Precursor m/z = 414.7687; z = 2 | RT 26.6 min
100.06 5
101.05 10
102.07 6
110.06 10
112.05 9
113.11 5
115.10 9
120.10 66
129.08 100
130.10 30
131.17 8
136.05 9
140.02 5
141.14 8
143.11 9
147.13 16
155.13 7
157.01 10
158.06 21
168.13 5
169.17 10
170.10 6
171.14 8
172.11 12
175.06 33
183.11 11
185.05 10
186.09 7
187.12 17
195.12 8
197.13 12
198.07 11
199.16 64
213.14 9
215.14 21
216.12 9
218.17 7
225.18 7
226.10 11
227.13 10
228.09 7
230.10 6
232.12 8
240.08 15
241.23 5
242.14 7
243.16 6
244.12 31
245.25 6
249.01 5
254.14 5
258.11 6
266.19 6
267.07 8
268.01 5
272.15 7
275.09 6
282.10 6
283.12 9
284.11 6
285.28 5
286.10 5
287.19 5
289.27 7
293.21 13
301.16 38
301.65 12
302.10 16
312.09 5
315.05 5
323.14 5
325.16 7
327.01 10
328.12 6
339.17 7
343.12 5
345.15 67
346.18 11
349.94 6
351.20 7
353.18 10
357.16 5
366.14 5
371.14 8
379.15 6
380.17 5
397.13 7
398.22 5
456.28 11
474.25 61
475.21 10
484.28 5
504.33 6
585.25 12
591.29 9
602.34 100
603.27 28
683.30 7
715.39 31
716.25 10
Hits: {"IIKEIGR": "confident"}
Chemical formula: C37H69N11O10
Calculated monoisotopic mass: 827.5229 Da
Precursor error: -0.0 ppm
Explained intensity: 36%
From protein: Uncharacterized protein YbiB (ybiB, P30177)
Location: 6-12
Residues whose order the peaks leave open: none
Peaks accounted for:
y5	602.34
y3	345.15
a2	199.16
y4	474.25
y1	175.06
y6	715.39
y5 13C	603.27
y1-NH3	158.06
y5-NH3	585.25
y5++	301.65
a4 or y4-H2O	456.28
y6 13C	716.25
y4 13C	475.21
b2	227.13
y1-H2O	157.01
y2	232.12
b4	484.28

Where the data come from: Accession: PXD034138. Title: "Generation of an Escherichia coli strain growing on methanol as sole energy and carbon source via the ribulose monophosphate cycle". Organism of origin: Escherichia coli. Experimental condition: material: cells. The digestion used trypsin. The mass spectrometer was Orbitrap Fusion Lumos. Expect fragment mass errors of up to 0.5 m/z.